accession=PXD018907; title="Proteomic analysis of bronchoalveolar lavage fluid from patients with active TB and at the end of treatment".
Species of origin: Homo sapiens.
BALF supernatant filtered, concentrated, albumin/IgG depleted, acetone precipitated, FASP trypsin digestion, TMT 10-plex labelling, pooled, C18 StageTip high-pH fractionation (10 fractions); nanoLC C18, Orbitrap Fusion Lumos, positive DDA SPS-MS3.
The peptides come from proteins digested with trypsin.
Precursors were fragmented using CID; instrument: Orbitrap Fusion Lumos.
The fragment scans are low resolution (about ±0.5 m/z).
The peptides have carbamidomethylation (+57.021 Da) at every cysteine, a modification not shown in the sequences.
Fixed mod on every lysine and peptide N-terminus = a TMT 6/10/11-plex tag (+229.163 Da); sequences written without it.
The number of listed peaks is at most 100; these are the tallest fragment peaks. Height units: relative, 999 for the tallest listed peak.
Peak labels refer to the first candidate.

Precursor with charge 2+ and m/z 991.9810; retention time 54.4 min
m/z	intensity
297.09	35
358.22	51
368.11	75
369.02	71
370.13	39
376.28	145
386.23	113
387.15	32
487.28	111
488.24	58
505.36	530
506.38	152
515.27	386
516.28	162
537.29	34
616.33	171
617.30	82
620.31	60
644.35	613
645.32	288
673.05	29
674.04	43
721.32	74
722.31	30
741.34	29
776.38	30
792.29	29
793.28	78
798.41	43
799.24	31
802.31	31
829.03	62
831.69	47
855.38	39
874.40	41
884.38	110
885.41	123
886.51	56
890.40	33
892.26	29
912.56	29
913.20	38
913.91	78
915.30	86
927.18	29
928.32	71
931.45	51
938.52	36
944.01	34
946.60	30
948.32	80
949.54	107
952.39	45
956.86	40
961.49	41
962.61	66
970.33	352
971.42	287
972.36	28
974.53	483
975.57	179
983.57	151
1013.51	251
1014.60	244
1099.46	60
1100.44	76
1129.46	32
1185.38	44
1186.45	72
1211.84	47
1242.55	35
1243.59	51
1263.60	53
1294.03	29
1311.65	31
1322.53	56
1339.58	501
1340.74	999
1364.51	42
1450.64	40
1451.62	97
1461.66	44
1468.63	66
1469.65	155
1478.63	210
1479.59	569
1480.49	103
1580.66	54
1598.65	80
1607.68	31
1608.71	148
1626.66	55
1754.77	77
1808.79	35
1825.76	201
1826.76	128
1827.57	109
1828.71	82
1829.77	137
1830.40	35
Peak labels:
y(1) +K: 376.28
y(2) +E: 505.36
y(3) +D: 620.31
y(4) +T: 721.32
y(5) +Y: 884.38
y(6) +E: 1013.51
y(9) +GGD: 1242.55
y(10) +P: 1339.58
y(11) +E: 1468.63
b(2) +GV: 386.23
b(3) +E: 515.27
b(4) +E: 644.35
b(5) +P: 741.34
b(6) +G: 798.41
b(7) +G: 855.38
b(8) +D: 970.33
b(9) +E: 1099.46
b(12) +YTD: 1478.63
b(13) +E: 1607.68
y(10)-NH3: 1322.53
y(11)-NH3: 1451.62
y(12)-NH3: 1580.66
b(8)-H2O: 952.39
a(4): 616.33
a(3) or y(2)-H2O: 487.28
b(2) 13C: 387.15
y(2) 13C: 506.38
b(3) 13C: 516.28
b(4) 13C: 645.32
y(4) 13C: 722.31
Potential peptides:
* GVEEPGGDEYTDEK, probability 0.99
Chemical formula: C79[13C]8H133N17[15N]2O33
Monoisotopic mass: 1981.9522 Da
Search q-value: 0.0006
Protein match: Rho GTPase-activating protein 30 (ARHGAP30, Q7Z6I6)
Stretches of unproven order: G1-V2